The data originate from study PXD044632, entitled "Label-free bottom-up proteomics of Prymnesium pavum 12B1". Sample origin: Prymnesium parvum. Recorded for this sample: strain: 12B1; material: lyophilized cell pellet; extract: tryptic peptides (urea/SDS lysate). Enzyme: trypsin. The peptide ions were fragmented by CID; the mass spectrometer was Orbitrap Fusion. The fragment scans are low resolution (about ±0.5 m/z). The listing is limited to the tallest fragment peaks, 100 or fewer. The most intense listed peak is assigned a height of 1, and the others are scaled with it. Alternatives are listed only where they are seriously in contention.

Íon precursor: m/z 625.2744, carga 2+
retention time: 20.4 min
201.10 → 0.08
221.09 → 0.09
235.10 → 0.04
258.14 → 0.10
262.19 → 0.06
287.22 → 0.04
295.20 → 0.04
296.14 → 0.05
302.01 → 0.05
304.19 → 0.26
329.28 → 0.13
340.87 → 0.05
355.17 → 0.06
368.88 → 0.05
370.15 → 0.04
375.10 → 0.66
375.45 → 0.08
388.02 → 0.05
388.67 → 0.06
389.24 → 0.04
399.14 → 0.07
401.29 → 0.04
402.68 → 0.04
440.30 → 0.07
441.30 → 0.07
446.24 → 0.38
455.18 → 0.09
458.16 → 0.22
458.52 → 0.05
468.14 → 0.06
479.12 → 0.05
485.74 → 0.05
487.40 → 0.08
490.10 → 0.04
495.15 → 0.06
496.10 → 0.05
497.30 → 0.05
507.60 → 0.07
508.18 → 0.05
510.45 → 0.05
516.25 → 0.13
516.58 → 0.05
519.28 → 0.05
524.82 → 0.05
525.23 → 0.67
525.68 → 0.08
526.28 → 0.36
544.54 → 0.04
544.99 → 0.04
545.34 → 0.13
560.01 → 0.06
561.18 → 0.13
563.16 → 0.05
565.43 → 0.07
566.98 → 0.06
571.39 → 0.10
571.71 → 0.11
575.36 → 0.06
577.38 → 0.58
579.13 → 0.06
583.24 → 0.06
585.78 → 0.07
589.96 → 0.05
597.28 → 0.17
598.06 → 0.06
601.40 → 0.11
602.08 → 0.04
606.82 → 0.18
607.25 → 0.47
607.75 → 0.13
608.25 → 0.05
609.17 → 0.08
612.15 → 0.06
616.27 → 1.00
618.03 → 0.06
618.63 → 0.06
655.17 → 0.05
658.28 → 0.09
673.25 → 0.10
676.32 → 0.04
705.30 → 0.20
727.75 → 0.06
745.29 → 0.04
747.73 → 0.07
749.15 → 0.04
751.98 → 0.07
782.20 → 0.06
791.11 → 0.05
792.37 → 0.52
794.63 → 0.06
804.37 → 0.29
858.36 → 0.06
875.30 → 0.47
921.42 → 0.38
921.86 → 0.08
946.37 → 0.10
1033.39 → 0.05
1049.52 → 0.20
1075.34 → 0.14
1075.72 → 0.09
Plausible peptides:
* AEQESQMAAER [very strong, 99%]
PTMs: none; Formula: C48H80N16O21S; Calculated mass: 1248.5405 Da; Matched intensity: 54%; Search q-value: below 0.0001; Organism: Prymnesium parvum; Order not fixed by the main ion series: A1-E2
Assigned peaks:
  201.10 b2
  304.19 y2
  329.28 b3
  375.10 y3
  446.24 y4
  458.16 b4
  516.25 y9-H2O²⁺
  525.23 y9²⁺
  545.34 b5
  577.38 y5
  616.27 parent-H2O²⁺
  673.25 b6
  705.30 y6
  792.37 y7
  804.37 b7
  858.36 b8-NH3
  875.30 b8
  921.42 y8
  946.37 b9
  1049.52 y9
  1075.34 b10